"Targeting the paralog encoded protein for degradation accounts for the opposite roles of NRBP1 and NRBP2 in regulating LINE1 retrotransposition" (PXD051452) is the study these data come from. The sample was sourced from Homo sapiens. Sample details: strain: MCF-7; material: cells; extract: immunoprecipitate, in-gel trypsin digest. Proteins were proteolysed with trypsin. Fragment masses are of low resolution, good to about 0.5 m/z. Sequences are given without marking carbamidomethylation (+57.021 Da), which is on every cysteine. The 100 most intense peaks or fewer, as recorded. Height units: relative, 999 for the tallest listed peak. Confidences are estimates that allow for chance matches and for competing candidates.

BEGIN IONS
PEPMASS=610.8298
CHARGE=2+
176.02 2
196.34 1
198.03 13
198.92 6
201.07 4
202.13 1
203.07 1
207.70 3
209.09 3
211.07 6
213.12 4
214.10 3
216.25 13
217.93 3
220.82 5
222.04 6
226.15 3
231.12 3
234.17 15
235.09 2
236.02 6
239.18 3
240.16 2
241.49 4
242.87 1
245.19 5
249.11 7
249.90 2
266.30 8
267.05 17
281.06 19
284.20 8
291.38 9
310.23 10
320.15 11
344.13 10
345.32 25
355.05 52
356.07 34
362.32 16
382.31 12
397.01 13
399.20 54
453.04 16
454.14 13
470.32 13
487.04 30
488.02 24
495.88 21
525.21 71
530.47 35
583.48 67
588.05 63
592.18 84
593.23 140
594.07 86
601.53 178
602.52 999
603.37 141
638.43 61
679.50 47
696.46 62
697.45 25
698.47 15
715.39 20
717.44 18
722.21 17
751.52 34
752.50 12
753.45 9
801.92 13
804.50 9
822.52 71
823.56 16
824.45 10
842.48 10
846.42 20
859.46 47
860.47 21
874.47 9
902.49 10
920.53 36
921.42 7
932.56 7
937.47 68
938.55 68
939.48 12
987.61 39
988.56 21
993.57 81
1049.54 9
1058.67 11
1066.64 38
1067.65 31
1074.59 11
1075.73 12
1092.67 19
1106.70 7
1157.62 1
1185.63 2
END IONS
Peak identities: 345.32 -> y3-NH3, 399.20 -> b3, 583.48 -> b5, 601.53 -> parent-H2O^2, 638.43 -> y5, 679.50 -> b6-NH3, 696.46 -> b6, 697.45 -> b6 M+1, 751.52 -> y6, 752.50 -> y6 M+1, 822.52 -> y7, 823.56 -> y7 M+1, 859.46 -> b7, 860.47 -> b7 M+1, 920.53 -> y8-NH3, 921.42 -> y8-NH3 M+1, 937.47 -> y8, 987.61 -> b8, 988.56 -> b8 M+1, 1066.64 -> y9, 1067.65 -> y9 M+1
Possible peptides:
#1 [Delta:H(2)C(2)]-KEDALLYQSK | 85%
#2 other | 15%
PTMs: an acetaldehyde adduct on the N-terminus; Explained intensity: 28%; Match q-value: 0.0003; Source protein: Emerin (EMD, P50402); Residues: 79-88